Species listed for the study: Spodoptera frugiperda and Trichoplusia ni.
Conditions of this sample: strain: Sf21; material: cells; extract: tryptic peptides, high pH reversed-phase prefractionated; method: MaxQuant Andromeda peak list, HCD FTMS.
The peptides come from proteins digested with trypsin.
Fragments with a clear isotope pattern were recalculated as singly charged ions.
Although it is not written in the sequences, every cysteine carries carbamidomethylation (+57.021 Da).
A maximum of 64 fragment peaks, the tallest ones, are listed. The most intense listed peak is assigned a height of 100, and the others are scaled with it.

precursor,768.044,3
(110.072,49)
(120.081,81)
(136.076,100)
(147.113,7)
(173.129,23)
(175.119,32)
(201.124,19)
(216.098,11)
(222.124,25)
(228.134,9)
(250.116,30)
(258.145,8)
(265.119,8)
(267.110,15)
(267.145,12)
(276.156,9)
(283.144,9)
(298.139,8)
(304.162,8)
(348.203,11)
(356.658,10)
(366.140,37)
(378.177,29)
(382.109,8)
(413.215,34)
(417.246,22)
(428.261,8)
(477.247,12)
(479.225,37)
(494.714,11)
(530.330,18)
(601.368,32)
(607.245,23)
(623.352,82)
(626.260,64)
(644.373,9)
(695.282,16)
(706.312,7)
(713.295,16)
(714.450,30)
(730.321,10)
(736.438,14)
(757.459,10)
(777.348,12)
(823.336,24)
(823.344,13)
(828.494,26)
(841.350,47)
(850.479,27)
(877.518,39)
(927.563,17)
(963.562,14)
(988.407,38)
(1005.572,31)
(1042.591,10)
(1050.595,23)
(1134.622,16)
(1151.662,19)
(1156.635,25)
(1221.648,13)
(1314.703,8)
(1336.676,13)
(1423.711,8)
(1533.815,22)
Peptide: [+42.0106]-AHDIM[+15.9949]SQFYTSLNLPLHEK
ID confidence: 99%
Also possible: none in contention
Mods: acetylation on the N-terminus and oxidation on M5
Chemical formula: C103H156N26O32S
Theoretical neutral mass: 2301.1100 Da
Explained intensity: 57%
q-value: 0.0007
Measured neutral mass: 2301.110 Da
What each peak is:
imm(H) 110.072
imm(F) 120.081
imm(Y) 136.076
y1 147.113
int SL-CO 173.129
int SL 201.124
int SQ 216.098
int LN 228.134
y2-H2O 258.145
int YT 265.119
int HE 267.110
y2 276.156
int PLH 348.203
b3 366.140
y3 413.215
int PLHE 477.247
b4 479.225
b8^2+ 494.714
y5 623.352
b5 626.260
b6-H2O 695.282
b6 713.295
y6 736.438
b7-CH4SO 777.348
b7-H2O 823.344
b7 841.350
y7 850.479
y8 963.562
y9 1050.595
y10-NH3 1134.622
y11 1314.703